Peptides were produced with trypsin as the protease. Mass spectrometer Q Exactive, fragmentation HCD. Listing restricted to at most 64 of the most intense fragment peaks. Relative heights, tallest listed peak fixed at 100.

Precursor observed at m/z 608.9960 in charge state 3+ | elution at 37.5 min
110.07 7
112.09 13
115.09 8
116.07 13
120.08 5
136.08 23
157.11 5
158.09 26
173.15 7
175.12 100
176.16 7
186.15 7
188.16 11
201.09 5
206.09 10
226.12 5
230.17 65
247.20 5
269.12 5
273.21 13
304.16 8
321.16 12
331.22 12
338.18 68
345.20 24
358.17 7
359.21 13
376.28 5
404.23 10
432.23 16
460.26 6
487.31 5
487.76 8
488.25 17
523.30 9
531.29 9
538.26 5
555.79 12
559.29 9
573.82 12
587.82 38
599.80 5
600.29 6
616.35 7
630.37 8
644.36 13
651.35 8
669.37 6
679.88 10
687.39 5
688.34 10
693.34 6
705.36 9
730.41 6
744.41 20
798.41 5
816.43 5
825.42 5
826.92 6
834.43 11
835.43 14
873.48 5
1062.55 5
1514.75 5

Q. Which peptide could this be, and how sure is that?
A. (tmt)-EEAEK(tmt)EIAEYR (confidence 99%)

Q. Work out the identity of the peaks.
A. 112.09 [immonium R-NH3], 136.08 [immonium Y], 157.11 [y1-H2O], 158.09 [y1-NH3], 175.12 [y1], 201.09 [int. EA], 230.17 [intact tag], 321.16 [y2-NH3], 331.22 [a1], 338.18 [y2], 359.21 [b1], 460.26 [a2], 487.31 [int. EK(tmt)], 488.25 [b2], 523.30 [b5(2+)], 531.29 [a3], 538.26 [y4], 559.29 [b3], 587.82 [b6(2+)], 616.35 [int. EK(tmt)E], 644.36 [b7(2+)], 651.35 [y5], 669.37 [y9(2+)], 679.88 [b8(2+)], 687.39 [int. EAEK(tmt)], 688.34 [b4], 744.41 [b9(2+)]